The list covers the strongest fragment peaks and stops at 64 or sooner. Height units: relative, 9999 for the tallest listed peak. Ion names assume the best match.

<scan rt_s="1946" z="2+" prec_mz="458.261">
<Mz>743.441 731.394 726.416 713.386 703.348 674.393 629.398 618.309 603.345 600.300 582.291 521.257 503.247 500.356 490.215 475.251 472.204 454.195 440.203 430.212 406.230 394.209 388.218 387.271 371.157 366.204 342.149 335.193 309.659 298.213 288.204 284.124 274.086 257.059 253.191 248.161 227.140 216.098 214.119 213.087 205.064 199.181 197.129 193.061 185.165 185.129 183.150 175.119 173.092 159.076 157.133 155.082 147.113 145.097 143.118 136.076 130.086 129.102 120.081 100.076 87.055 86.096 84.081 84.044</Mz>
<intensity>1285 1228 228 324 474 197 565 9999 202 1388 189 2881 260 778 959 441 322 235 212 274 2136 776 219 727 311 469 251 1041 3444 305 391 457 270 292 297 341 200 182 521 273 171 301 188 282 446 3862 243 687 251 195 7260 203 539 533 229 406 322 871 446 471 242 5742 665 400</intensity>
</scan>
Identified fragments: y1 +K = 147.113; y2 +T = 248.161; y3 +S = 335.193; y4 +A = 406.230; y5 +N[Deamidated] = 521.257; y6 +P = 618.309; y6(2+) = 309.659; y7 +L = 731.394; y7(2+) = 366.204; b2 +AL = 185.129; b3 +L = 298.213; y1-H2O = 129.102; y1-NH3 = 130.086; y4-H2O = 388.218; y5-H2O = 503.247; y6-H2O = 600.300; y7-H2O = 713.386; a2 = 157.133; int(AS) = 159.076; int(PN[Deamidated]) = 213.087; int(PN[Deamidated]A) = 284.124; int(PN[Deamidated]AS) = 371.157; int(PN[Deamidated]AST) = 472.204; imm(K-NH3) = 84.081; imm(L/I) = 86.096
Peptide matches:
  ALLPN[Deamidated]ASTK [0.99]
Formula: C40H70N10O14; Calculated monoisotopic mass: 914.5073 Da; Explained intensity: 74%; Bond coverage: 7 of 8; Protein match: ATP-dependent Clp protease proteolytic subunit (KIW84_065795, A0A9D5AAQ2); Location: 254-262; Species: Pisum sativum; Observed mass: 914.507 Da; Stretches of unproven order: A1-L2

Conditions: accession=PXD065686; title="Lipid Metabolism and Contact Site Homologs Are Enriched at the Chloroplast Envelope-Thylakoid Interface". Organism: Lathyrus oleraceus. Sample details: material: chloroplast membrane fraction; extract: sucrose gradient membrane fraction, in-gel tryptic digest. The digest was prepared with trypsin. Which instrument? Orbitrap Eclipse.